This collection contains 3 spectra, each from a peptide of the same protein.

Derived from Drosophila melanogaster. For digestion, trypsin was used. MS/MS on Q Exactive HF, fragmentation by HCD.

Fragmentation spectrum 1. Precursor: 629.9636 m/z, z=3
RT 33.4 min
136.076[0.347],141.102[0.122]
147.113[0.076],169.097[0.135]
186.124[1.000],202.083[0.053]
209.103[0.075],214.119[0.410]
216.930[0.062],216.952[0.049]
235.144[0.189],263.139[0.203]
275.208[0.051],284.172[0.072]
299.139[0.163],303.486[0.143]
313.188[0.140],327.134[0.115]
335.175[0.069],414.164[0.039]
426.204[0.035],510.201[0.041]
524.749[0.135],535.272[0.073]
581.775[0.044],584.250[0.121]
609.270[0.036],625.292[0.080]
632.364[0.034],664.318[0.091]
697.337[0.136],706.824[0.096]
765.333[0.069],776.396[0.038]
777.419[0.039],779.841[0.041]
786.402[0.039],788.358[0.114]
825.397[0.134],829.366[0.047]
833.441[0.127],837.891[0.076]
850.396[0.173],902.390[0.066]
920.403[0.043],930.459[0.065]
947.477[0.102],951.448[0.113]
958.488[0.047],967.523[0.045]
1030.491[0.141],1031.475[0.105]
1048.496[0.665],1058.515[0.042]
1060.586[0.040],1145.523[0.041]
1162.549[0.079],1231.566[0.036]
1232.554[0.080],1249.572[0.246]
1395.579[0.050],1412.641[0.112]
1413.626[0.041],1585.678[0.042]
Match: NVVYYSNPTWENHHK - near certain
Peak assignments: immonium Y = 136.076 | y(1) = 147.113 | a(2) = 186.124 | int(SN) = 202.083 | b(2) = 214.119 | int(VY-28) = 235.144 | int(VY) = 263.139 | y(2) = 284.172 | int(YY-28) = 299.139 | b(3) = 313.188 | int(YY) = 327.134 | int(YYS) = 414.164 | int(VYY) = 426.204 | y(8)^2 = 524.749 | y(4) = 535.272 | y(9)^2 = 581.775 | y(10)^2 = 625.292 | y(5) = 664.318 | y(11)^2 = 706.824 | int(PTWENH) = 765.333 | y(12)-17^2 = 779.841 | y(12)^2 = 788.358 | y(13)-17^2 = 829.366 | y(13)^2 = 837.891 | y(6) = 850.396 | y(7) = 951.448 | y(8)-18 = 1030.491 | y(8)-17 = 1031.475 | y(8) = 1048.496 | y(9)-17 = 1145.523 | y(9) = 1162.549 | y(10)-18 = 1231.566 | y(10)-17 = 1232.554 | y(10) = 1249.572 | y(11) = 1412.641

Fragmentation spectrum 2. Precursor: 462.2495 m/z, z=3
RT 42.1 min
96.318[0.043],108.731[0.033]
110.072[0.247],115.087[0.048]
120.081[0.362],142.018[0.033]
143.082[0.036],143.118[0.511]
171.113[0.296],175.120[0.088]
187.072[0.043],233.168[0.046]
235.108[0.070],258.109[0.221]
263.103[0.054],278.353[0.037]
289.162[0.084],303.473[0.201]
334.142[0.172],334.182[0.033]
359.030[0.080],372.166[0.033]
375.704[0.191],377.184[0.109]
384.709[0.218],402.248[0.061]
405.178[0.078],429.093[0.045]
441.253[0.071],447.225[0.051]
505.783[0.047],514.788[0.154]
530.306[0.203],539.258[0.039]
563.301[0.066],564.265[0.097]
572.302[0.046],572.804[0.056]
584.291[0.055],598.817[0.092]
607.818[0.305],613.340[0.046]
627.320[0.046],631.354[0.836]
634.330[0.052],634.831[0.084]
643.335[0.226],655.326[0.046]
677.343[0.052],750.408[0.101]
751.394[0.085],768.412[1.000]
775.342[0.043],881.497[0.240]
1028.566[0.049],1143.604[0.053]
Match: VAADFLHTQLNR - near certain
Peak assignments: immonium H = 110.072 | int(AA-28) = 115.087 | immonium F = 120.081 | int(AA) = 143.082 | a(2) = 143.118 | b(2) = 171.113 | y(1) = 175.120 | int(AD) = 187.072 | int(DF-28) = 235.108 | int(AAD) = 258.109 | int(DF) = 263.103 | y(2) = 289.162 | int(ADF) = 334.142 | y(6)-18^2 = 375.704 | y(6)^2 = 384.709 | y(3) = 402.248 | int(AADF) = 405.178 | y(7)^2 = 441.253 | int(ADFL) = 447.225 | y(8)-18^2 = 505.783 | y(8)^2 = 514.788 | y(4) = 530.306 | y(9)-18^2 = 563.301 | y(9)^2 = 572.302 | y(9)^2+i = 572.804 | y(10)-18^2 = 598.817 | y(10)^2 = 607.818 | y(5)-18 = 613.340 | y(5) = 631.354 | y(11)-18^2 = 634.330 | y(11)^2 = 643.335 | y(6)-18 = 750.408 | y(6) = 768.412 | y(7) = 881.497 | y(8) = 1028.566 | y(9) = 1143.604

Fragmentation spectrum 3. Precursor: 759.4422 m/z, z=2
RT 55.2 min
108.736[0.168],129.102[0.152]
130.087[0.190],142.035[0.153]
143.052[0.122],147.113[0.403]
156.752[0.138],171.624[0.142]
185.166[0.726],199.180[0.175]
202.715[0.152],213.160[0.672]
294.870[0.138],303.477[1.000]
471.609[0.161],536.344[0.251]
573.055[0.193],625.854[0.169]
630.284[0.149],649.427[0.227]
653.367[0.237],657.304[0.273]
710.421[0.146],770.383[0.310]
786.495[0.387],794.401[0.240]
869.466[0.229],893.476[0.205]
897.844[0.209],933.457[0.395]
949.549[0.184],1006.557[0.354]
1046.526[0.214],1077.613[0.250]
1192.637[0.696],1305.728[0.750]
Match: VLIDQYHIYLLK - near certain
Peak assignments: y(1)-18 = 129.102 | y(1)-17 = 130.087 | y(1) = 147.113 | a(2) = 185.166 | b(2) = 213.160 | y(4) = 536.344 | y(5) = 649.427 | y(10)^2 = 653.367 | y(6) = 786.495 | b(7) = 869.466 | y(7) = 949.549 | y(8) = 1077.613 | y(9) = 1192.637 | y(10) = 1305.728

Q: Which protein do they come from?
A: Aspartate aminotransferase, cytoplasmic (Got1, Q8IHB4).

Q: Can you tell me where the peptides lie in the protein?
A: VAADFLHTQLNR (144-155), NVVYYSNPTWENHHK (156-170), VLIDQYHIYLLK (397-408).

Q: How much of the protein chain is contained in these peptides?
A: The peptides cover 39 of the 448 residues, i.e. 9%.